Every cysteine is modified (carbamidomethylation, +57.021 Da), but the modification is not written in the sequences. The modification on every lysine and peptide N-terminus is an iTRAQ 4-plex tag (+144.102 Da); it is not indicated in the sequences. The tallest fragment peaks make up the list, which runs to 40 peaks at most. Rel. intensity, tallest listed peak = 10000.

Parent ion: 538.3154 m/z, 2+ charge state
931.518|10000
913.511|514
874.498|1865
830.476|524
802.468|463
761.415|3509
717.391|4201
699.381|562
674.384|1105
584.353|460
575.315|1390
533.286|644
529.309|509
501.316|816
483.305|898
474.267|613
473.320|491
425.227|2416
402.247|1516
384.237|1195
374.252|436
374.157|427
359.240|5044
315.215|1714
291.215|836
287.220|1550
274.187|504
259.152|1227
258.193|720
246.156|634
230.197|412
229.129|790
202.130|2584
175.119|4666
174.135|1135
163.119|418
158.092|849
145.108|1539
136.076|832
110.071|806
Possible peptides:
1) GLSVTDLAR (0.99)
Mods: only the fixed ones
Calculated monoisotopic mass: 1074.6155 Da
Explained intensity: 67%
Bond coverage: 8 of 8
Source protein: L-lactate dehydrogenase C chain (Ldhc, P00342)
Residues: 253-261
Protein's organism: Mus musculus
Peptide ends: one end was not made by the enzyme
Fragment assignments:
931.518|10000 <unknown>
913.511|514 <unknown>
874.498|1865 <y8+>
830.476|524 <b7+>
802.468|463 <unknown>
761.415|3509 <y7+>
717.391|4201 <b6+>
699.381|562 <b6-H2O+>
674.384|1105 <y6+>
584.353|460 <b5-H2O+>
575.315|1390 <y5+>
533.286|644 <unknown>
529.309|509 <precursor-H2O++>
501.316|816 <b4+>
483.305|898 <b4-H2O+>
474.267|613 <y4+>
473.320|491 <a4+>
425.227|2416 <unknown>
402.247|1516 <b3+>
384.237|1195 <b3-H2O+>
374.252|436 <a3+>
374.157|427 <unknown>
359.240|5044 <y3+>
315.215|1714 <b2+>
291.215|836 <unknown>
287.220|1550 <a2+>
274.187|504 <unknown>
259.152|1227 <unknown>
258.193|720 <unknown>
246.156|634 <y2+>
230.197|412 <unknown>
229.129|790 <y2-NH3+>
202.130|2584 <b1+>
175.119|4666 <y1+>
174.135|1135 <a1+>
163.119|418 <unknown>
158.092|849 <y1-NH3+>
145.108|1539 <cleaved tag>
136.076|832 <unknown>
110.071|806 <unknown>

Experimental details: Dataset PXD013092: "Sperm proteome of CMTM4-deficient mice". Sample organism: Mus musculus. The sample: material: sperm; itraq mix: Cmtm4 knockout and wild type. Digestion enzyme: trypsin. Measurements were performed with Q Exactive as the instrument.